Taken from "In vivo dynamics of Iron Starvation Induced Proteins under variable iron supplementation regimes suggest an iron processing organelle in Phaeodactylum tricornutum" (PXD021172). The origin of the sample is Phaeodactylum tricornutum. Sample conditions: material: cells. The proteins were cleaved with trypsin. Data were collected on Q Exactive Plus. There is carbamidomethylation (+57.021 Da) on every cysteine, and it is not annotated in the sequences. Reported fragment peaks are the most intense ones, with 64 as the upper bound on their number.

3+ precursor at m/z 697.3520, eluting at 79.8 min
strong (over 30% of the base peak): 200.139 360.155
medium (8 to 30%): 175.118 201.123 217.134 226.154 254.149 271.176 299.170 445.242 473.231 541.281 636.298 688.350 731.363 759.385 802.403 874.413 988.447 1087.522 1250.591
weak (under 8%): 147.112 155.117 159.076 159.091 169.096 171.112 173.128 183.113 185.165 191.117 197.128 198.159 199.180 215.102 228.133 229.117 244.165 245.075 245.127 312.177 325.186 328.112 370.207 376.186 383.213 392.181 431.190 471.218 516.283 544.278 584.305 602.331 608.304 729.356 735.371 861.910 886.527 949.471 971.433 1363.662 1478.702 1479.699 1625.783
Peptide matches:
* DLQNLLVDETFAEEINAR	highly likely, 90%
Molecular formula: C90H144N24O33; Matched intensity: 12%; Protein match: 6-phosphogluconate dehydrogenase, decarboxylating (PTTT1_LOCUS53781, A0A8J9TGI3); Protein positions: 181-198; Species: Phaeodactylum tricornutum; Precursor neutral mass: 2089.034 Da
Marked peaks: 175.118 y1, 201.123 a2, 229.117 b2, 471.218 b4, 584.305 b5, 731.363 y6, 802.403 y7, 949.471 y8